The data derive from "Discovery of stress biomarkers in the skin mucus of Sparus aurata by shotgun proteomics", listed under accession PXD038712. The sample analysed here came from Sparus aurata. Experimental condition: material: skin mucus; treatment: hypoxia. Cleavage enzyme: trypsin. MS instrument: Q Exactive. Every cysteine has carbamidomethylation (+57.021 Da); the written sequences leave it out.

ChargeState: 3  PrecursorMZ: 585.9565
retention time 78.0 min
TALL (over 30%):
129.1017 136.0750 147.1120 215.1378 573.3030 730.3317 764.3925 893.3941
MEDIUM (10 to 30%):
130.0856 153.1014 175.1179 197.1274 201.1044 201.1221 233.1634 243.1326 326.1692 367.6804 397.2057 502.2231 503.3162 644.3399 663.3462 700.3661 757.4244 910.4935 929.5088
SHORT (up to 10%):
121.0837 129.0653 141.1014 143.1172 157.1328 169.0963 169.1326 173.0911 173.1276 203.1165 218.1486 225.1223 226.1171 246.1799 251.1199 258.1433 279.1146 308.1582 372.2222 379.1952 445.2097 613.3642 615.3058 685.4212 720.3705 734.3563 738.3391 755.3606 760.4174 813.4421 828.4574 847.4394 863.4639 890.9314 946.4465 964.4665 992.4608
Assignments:
730.3317: b6
136.0750: immonium Y
764.3925: y7
893.3941: b7
129.1017: y1-H2O
147.1120: y1
215.1378: y4-NH3^2
130.0856: y1-NH3
663.3462: y6
502.2231: b4
243.1326: int(EL)
503.3162: y5
201.1221: int(VT)
246.1799: y2
863.4639: y8
615.3058: b5
308.1582: b5^2
992.4608: b8
173.1276: int(VT-CO)
964.4665: a8
258.1433: int(GSL)
225.1223: int(EL-H2O)
Best hit: RESELDYVTCGSLVK (confident)
Mods: only the fixed ones; Calculated monoisotopic mass: 1754.8509 Da; Error: -1.8 ppm; Explained intensity: 56%; Bonds covered: 9 of 14; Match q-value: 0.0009; Species: Sparus aurata; Order taken from the database: R1-E4, G11-L13